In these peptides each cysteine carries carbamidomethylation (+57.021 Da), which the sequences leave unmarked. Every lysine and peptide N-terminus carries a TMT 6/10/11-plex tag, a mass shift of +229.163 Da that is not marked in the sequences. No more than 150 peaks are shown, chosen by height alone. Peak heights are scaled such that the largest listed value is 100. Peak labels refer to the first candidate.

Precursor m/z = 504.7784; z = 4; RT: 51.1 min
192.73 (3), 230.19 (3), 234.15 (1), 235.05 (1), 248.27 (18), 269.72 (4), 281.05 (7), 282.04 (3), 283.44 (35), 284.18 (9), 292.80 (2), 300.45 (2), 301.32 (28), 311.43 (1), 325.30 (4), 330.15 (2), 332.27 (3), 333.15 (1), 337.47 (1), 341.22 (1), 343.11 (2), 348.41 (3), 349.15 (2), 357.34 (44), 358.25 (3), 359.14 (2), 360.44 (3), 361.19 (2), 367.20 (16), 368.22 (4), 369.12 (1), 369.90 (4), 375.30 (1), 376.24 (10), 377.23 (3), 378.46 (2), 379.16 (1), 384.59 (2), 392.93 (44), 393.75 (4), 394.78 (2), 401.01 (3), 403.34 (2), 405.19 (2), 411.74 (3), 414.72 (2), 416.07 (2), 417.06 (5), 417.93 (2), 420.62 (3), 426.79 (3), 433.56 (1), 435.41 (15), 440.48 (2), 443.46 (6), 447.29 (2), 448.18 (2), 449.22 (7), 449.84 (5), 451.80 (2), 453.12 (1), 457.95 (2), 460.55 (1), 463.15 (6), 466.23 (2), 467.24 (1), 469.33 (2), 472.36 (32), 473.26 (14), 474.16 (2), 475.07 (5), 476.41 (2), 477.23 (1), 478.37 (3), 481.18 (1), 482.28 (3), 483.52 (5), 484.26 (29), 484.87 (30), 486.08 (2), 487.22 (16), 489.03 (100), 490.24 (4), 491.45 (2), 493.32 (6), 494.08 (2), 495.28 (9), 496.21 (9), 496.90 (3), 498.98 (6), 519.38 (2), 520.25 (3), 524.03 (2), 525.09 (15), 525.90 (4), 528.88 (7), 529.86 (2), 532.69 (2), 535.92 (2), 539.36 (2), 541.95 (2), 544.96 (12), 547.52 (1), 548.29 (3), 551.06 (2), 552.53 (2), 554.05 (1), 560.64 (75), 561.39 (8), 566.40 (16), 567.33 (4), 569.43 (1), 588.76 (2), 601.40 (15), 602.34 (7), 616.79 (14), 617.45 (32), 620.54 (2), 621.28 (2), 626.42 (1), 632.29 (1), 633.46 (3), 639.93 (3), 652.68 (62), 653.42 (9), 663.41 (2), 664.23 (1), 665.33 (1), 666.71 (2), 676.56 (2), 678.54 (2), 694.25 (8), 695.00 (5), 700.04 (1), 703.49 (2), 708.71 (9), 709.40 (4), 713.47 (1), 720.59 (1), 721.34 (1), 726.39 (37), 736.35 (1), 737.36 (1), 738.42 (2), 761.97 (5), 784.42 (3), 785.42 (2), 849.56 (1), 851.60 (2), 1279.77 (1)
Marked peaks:
- b2++, 248.27
- b3++, 283.44
- y3++, 301.32
- b4++, 357.34
- b1, 367.20
- b1 iso1, 368.22
- y1, 376.24
- y1 iso1, 377.23
- b5++, 392.93
- y9+++, 435.41
- b6++, 449.22
- b7++, 484.87
- y2-NH3, 487.22
- b2, 495.28
- y6++, 525.09
- b3-H2O, 548.29
- y7++, 560.64
- b3 or b8++, 566.40
- y3, 601.40
- y3 iso1, 602.34
- y8++, 616.79
- b9++, 639.93
- y9++, 652.68
- b10++, 708.71
- b5, 784.42
ID: HQAM[Oxidation]AIAYFHPQK (0.99)
Mods: oxidation on M4
Theoretical neutral mass: 2015.0817 Da
Intensity explained: 46%
From protein: tRNA (uracil-5-)-methyltransferase homolog A (TRMT2A, Q8IZ69)
Residues: 324-336
Taxon: Homo sapiens
Observed mass: 2015.084 Da
Residues the ladder does not order: Y8-F9, P11-Q12

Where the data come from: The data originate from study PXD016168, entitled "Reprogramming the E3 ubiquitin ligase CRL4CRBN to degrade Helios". Sample source (organism): Homo sapiens. Proteins were subjected to digestion with trypsin. Instrument: Orbitrap Fusion Lumos (fragmentation by CID). Expect fragment mass errors of up to 0.5 m/z.